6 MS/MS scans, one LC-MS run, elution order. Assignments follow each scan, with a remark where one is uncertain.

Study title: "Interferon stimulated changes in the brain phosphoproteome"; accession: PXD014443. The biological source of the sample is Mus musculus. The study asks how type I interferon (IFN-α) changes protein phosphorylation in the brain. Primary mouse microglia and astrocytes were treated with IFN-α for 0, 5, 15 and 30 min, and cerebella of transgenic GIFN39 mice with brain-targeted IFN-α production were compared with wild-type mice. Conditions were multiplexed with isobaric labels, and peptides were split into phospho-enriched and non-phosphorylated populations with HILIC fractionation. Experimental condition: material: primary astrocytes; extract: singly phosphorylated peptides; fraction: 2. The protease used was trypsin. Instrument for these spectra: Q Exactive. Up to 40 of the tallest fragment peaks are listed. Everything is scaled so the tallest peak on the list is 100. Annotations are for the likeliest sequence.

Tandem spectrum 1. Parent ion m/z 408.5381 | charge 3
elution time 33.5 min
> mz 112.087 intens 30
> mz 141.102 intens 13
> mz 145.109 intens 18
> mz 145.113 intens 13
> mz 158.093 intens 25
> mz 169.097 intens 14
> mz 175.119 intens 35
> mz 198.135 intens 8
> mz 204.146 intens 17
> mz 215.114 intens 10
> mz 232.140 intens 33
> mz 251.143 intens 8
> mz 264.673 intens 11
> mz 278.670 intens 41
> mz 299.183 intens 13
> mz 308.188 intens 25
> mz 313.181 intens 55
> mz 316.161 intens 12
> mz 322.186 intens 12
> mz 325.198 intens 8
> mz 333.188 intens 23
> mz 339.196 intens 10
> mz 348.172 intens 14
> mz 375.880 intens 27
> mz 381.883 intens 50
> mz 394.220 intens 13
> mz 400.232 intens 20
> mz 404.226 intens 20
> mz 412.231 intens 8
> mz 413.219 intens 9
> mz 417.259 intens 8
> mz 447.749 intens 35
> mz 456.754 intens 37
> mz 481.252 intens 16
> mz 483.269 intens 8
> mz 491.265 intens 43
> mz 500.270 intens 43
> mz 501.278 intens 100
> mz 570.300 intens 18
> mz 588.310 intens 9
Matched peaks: {"y(1)": 175.119, "y(3)": 333.188, "y(4)": 404.226, "y(5)": 501.278, "y(5)^2": 251.143, "b(1)": 232.140, "b(3)": 400.232, "b(4)^2": 278.670, "y(1)-NH3": 158.093, "y(2)-NH3": 215.114, "y(3)-NH3": 316.161, "y(5)-H2O": 483.269, "y(6)-H3PO4": 570.300, "b(5)-H3PO4^2": 313.181, "b(8)-H3PO4^2": 447.749, "a(1)": 204.146, "parent-H3PO4^3": 375.880, "internal PA-CO": 141.102, "internal PA": 169.097, "internal PAR": 325.198, "immonium R-NH3": 112.087, "tag ion": 145.109}
Shortlist:
1. (+144.10)-SPARS(+79.97)PATGR (98%)
Mods: an iTRAQ 4-plex tag on the N-terminus and phosphorylation on S5 | Protein match: Hepatic and glial cell adhesion molecule (Hepacam, Q640R3) | Taxon: Mus musculus | Precursor neutral mass: 1222.592 Da

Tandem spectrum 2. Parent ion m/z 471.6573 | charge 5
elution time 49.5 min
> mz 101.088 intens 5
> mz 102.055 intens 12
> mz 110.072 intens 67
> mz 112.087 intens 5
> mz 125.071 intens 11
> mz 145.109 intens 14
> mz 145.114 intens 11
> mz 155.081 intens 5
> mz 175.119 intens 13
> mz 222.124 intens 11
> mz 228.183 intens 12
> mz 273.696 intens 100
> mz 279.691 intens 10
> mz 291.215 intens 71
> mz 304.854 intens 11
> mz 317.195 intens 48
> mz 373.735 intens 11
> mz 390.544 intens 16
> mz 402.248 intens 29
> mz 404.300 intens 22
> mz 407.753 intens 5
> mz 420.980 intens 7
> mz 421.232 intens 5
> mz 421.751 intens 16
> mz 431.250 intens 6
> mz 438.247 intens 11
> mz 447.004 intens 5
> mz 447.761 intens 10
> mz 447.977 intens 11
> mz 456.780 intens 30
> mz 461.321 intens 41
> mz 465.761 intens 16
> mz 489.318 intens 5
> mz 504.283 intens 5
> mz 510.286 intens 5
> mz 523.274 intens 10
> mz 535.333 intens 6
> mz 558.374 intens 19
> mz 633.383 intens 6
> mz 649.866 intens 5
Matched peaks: {"y(1)": 291.215, "y(2)": 404.300, "y(3)": 461.321, "y(4)": 558.374, "y(4)^2": 279.691, "b(3)": 633.383, "b(3)^2": 317.195, "b(4)^2": 373.735, "b(5)^2": 402.248, "b(8)^3": 390.544, "b(10)^3": 510.286, "internal PG": 155.081, "immonium H": 110.072, "tag ion": 145.109}
Shortlist:
1. (+144.10)-TK(+144.10)DLGHNDK(+144.10)SST(+79.97)PGLK(+144.10) (50%)
2. (+144.10)-TK(+144.10)DLGHNDK(+144.10)SS(+79.97)TPGLK(+144.10) (35%)
3. (+144.10)-TK(+144.10)DLGHNDK(+144.10)S(+79.97)STPGLK(+144.10) (10%)
The peaks do not settle the modification site.
Protein match: Transducin-like enhancer protein 3 (Tle3, Q08122) | Taxon: Mus musculus | Precursor neutral mass: 2353.250 Da

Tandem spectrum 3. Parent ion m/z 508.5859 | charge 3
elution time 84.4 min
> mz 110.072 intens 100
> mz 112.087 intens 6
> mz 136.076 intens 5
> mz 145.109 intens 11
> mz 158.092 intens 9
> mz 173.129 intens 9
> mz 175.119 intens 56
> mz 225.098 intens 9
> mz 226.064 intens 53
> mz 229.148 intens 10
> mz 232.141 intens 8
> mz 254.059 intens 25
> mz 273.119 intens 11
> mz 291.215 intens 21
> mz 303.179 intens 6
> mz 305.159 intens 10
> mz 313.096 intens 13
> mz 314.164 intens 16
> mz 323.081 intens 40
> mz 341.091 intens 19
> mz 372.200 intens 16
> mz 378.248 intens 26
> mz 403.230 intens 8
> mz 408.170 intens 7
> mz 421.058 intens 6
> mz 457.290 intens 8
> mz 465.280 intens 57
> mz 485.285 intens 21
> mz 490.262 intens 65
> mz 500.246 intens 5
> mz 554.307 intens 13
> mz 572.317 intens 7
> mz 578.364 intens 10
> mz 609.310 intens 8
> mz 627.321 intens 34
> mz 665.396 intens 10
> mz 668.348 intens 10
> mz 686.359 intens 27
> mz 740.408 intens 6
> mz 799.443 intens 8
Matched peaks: {"y(1)": 175.119, "y(3)": 403.230, "y(4)": 490.262, "y(5)": 627.321, "y(5)^2": 314.164, "y(6)": 740.408, "b(1)": 232.141, "b(2)": 303.179, "y(1)-NH3": 158.092, "y(2)-NH3": 273.119, "y(5)-H2O": 609.310, "y(5)-H2O^2": 305.159, "b(3)-H3PO4": 372.200, "b(4)-H3PO4": 485.285, "b(5)-H3PO4": 572.317, "b(6)-H3PO4": 686.359, "b(7)-H3PO4": 799.443, "internal HS": 225.098, "immonium H": 110.072, "immonium R-NH3": 112.087, "tag ion": 145.109}
Shortlist:
1. (+144.10)-SAS(+79.97)LSNLHSLDR (90%)
2. (+144.10)-SASLS(+79.97)NLHSLDR (5%)
The peaks do not settle the modification site.
Mods: an iTRAQ 4-plex tag on the N-terminus and phosphorylation on S3 | Protein match: Protein chibby homolog 1 (Cby1, Q9D1C2) | Taxon: Mus musculus | Precursor neutral mass: 1522.736 Da

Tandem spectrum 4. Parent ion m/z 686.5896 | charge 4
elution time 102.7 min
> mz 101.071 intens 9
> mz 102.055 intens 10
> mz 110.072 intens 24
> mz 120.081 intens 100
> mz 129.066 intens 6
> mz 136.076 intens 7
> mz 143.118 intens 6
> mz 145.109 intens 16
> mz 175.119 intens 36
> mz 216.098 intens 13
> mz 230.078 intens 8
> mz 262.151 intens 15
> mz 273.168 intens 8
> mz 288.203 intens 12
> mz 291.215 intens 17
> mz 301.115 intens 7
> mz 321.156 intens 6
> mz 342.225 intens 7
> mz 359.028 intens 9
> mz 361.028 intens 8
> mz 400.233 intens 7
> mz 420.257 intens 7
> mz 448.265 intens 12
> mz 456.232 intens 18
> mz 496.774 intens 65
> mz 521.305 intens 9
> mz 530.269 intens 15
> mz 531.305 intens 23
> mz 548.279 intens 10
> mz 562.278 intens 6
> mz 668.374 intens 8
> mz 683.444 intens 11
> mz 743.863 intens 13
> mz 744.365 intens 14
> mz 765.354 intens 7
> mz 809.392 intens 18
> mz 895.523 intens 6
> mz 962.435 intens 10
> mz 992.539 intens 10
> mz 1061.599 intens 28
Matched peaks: {"y(1)": 175.119, "y(4)": 683.444, "y(4)^2": 342.225, "y(6)": 895.523, "y(6)^2": 448.265, "b(1)": 273.168, "b(4)": 548.279, "b(7)": 809.392, "y(8)-H3PO4": 1061.599, "y(8)-H3PO4^2": 531.305, "b(4)-H2O": 530.269, "internal GA": 129.066, "internal SAG": 216.098, "internal DGG": 230.078, "internal GGAD": 301.115, "immonium Q": 101.071, "immonium H": 110.072, "immonium F": 120.081, "tag ion": 145.109}
Shortlist:
1. (+144.10)-QSSTFGGADGGFSAGIPS(+79.97)PDK(+144.10)VHR (90%)
Mods: an iTRAQ 4-plex tag on the N-terminus, phosphorylation on S18 and an iTRAQ 4-plex tag on K21 | Protein match: UV radiation resistance-associated protein (Uvrag, Q8K245) | Taxon: Mus musculus | Precursor neutral mass: 2742.329 Da

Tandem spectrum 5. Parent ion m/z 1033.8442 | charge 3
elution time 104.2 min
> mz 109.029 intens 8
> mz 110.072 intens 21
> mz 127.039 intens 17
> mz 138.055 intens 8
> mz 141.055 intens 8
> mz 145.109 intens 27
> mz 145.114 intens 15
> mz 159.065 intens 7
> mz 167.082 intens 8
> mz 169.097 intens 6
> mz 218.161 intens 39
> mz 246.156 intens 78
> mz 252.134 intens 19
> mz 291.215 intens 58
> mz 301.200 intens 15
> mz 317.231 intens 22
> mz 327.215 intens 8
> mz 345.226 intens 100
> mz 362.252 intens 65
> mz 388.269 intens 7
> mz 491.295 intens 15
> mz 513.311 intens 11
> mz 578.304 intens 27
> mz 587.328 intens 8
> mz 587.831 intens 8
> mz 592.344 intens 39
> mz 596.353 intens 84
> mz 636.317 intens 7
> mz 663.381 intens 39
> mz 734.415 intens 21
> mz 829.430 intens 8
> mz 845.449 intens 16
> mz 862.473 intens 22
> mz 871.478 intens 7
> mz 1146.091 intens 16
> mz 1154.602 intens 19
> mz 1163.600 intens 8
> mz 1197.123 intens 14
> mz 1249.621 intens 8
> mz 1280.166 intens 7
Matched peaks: {"y(1)": 291.215, "y(2)": 362.252, "y(3)": 491.295, "y(4)": 592.344, "y(5)": 663.381, "y(6)": 734.415, "y(7)": 862.473, "y(11)": 1249.621, "b(1)": 246.156, "b(2)": 345.226, "b(4)": 513.311, "y(7)-NH3": 845.449, "y(22)-H3PO4^2": 1154.602, "b(2)-H2O": 327.215, "b(5)-H3PO4": 596.353, "b(11)-H3PO4^2": 636.317, "a(1)": 218.161, "a(2)": 317.231, "internal PA": 169.097, "tag ion": 145.109}
Shortlist:
1. (+144.10)-TVPAT(+79.97)PPRTGS(+79.97)PLTVATGNDQAATEAK(+144.10) (85%)
2. (+144.10)-TVPAT(+79.97)PPRT(+79.97)GSPLTVATGNDQAATEAK(+144.10) (10%)
The peaks do not settle the modification site.
Mods: an iTRAQ 4-plex tag on the N-terminus, phosphorylation on T5, phosphorylation on S11 and an iTRAQ 4-plex tag on K27 | Protein match: SH3-containing GRB2-like protein 3-interacting protein 1 (Sgip1, Q8VD37) | Taxon: Mus musculus | Precursor neutral mass: 3098.511 Da

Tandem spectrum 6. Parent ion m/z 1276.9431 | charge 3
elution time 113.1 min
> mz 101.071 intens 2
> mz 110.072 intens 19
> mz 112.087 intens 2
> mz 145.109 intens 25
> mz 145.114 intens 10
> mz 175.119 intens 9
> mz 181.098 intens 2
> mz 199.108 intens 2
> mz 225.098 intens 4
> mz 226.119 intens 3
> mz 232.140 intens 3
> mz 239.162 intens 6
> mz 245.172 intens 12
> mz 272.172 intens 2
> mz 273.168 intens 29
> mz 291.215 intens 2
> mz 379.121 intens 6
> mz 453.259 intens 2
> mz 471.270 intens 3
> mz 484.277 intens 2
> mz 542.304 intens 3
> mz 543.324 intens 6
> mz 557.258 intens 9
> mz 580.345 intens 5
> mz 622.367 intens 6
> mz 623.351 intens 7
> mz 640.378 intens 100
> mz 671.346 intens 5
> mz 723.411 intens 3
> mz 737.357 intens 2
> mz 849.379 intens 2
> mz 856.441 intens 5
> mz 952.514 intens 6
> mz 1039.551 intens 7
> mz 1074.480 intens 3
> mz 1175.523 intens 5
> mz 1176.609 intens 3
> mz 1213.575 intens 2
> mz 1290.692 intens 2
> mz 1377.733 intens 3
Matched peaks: {"y(1)": 175.119, "y(2)": 232.140, "y(5)": 543.324, "y(6)": 640.378, "b(1)": 273.168, "b(3)": 471.270, "b(4)": 542.304, "b(5)": 671.346, "b(10)": 1074.480, "b(11)": 1175.523, "y(6)-H2O": 622.367, "y(6)-NH3": 623.351, "y(7)-H3PO4": 723.411, "y(10)-H3PO4": 952.514, "y(11)-H3PO4": 1039.551, "y(12)-H3PO4": 1176.609, "b(3)-H2O": 453.259, "b(16)-NH3^2": 849.379, "a(1)": 245.172, "internal PT-H2O": 181.098, "internal PT": 199.108, "internal HS": 225.098, "immonium Q": 101.071, "immonium H": 110.072, "immonium R-NH3": 112.087, "tag ion": 145.109}
Shortlist:
1. (+144.10)-QPTAEGSGSDTHSVESLTAQNLSLHSGTAT(+79.97)PPLTGR (85%)
2. another sequence or form (15%)
Mods: an iTRAQ 4-plex tag on the N-terminus and phosphorylation on T30 | Precursor neutral mass: 3827.807 Da